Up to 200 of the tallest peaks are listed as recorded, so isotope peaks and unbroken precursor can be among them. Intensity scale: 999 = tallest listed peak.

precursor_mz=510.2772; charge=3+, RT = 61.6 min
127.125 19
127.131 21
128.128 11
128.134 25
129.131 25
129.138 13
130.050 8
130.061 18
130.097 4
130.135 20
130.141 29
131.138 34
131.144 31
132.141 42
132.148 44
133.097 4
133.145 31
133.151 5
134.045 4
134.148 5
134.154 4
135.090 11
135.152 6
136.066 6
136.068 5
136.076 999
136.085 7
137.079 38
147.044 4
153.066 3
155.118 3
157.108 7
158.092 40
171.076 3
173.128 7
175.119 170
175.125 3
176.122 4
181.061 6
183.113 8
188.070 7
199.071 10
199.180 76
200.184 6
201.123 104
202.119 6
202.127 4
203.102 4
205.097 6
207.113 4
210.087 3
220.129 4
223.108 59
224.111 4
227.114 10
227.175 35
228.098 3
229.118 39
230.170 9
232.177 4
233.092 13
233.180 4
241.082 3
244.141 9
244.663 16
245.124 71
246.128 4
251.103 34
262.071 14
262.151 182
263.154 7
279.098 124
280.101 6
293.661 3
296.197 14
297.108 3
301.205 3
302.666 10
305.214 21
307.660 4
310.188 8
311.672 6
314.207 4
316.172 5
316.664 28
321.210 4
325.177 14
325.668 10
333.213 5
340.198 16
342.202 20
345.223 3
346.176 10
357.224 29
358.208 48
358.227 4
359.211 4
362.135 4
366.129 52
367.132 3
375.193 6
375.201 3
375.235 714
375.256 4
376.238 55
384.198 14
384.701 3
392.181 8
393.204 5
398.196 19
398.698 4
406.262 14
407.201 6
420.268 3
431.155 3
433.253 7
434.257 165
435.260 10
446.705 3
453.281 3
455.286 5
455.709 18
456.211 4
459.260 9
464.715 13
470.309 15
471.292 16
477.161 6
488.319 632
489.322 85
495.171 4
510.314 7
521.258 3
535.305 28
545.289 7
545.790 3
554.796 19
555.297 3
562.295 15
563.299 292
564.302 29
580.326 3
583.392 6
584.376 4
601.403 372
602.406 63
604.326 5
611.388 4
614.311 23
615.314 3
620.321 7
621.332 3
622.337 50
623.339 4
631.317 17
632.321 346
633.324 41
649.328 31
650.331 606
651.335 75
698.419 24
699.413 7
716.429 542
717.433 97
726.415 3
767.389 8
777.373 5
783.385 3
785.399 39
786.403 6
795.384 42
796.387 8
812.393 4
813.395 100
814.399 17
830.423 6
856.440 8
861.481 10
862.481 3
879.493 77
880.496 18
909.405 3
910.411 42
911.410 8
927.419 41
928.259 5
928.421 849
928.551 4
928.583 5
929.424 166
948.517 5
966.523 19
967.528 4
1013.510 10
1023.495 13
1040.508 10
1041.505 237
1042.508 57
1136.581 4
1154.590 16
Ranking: {"(+304.21)-EESYDLILSR": "99%"}
Formula: C61[13C]7H110N14[15N]2O23; Calculated mass: 1527.8105 Da; Explained intensity: 93%; Bond coverage: 9 of 9; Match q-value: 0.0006; From protein: Glutathione S-transferase A4 (Gsta4, P24472); Neutral mass: 1527.810 Da
Matched peaks: 127.125 = reporter ion | 127.131 = reporter ion | 128.128 = reporter ion | 128.134 = reporter ion | 129.131 = reporter ion | 129.138 = reporter ion | 130.135 = reporter ion | 130.141 = reporter ion | 131.138 = reporter ion | 131.144 = reporter ion | 132.141 = reporter ion | 132.148 = reporter ion | 133.145 = reporter ion | 133.151 = reporter ion | 134.148 = reporter ion | 134.154 = reporter ion | 135.152 = reporter ion | 136.076 = immonium Y | 137.079 = immonium Y isotope | 157.108 = y1-H2O | 158.092 = y1-NH3 | 173.128 = LS-CO internal | 175.119 = y1 | 176.122 = y1 isotope | 183.113 = LS-H2O internal | 199.180 = LI-CO internal | 200.184 = LI-CO internal isotope | 201.123 = LS internal | 202.127 = LS internal isotope | 223.108 = SY-CO internal | 224.111 = SY-CO internal isotope | 227.175 = LI internal | 229.118 = DL internal | 233.092 = SY-H2O internal | 244.141 = y2-H2O | 244.663 = y4^2+ | 245.124 = y2-NH3 | 246.128 = y2-NH3 isotope | 251.103 = SY internal | 262.151 = y2 | 263.154 = y2 isotope | 279.098 = YD internal | 280.101 = YD internal isotope | 296.197 = ILS-H2O internal | 301.205 = y5^2+ | 305.214 = cleaved tag | 314.207 = ILS internal | 342.202 = DLI internal | 357.224 = y3-H2O | 358.208 = y3-NH3 | 358.227 = y3-H2O isotope | 359.211 = y3-NH3 isotope | 366.129 = SYD internal | 367.132 = SYD internal isotope | 375.235 = y3 | 376.238 = y3 isotope | 392.181 = YDL internal | 406.262 = a1 | 434.257 = b1 | 435.260 = b1 isotope | 455.286 = DLIL internal | 470.309 = y4-H2O | 471.292 = y4-NH3 | 488.319 = y4 | 489.322 = y4 isotope | 495.171 = ESYD internal | 535.305 = a2 | 545.289 = b2-H2O | 563.299 = b2 | 564.302 = b2 isotope | 583.392 = y5-H2O | 584.376 = y5-NH3 | 601.403 = y5 | 602.406 = y5 isotope | 622.337 = a3 | 623.339 = a3 isotope | 632.321 = b3-H2O | 633.324 = b3-H2O isotope | 650.331 = b3 | 651.335 = b3 isotope | 698.419 = y6-H2O | 716.429 = y6 | 717.433 = y6 isotope | 785.399 = a4 | 786.403 = a4 isotope | 795.384 = b4-H2O | 796.387 = b4-H2O isotope | 813.395 = b4 | 814.399 = b4 isotope | 861.481 = y7-H2O | 862.481 = y7-H2O isotope | 879.493 = y7 | 880.496 = y7 isotope | 910.411 = b5-H2O | 911.410 = b5-H2O isotope | 928.421 = b5 | 929.424 = b5 isotope | 948.517 = y8-H2O | 966.523 = y8 | 967.528 = y8 isotope | 1013.510 = a6 | 1023.495 = b6-H2O | 1041.505 = b6 | 1042.508 = b6 isotope | 1136.581 = b7-H2O | 1154.590 = b7

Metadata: This sample is of Mus musculus origin. The sample: extract: streptavidin-enriched biotinylated proteins; fraction: fraction 3. The enzyme used for digestion was trypsin. Spectra were acquired by HCD fragmentation.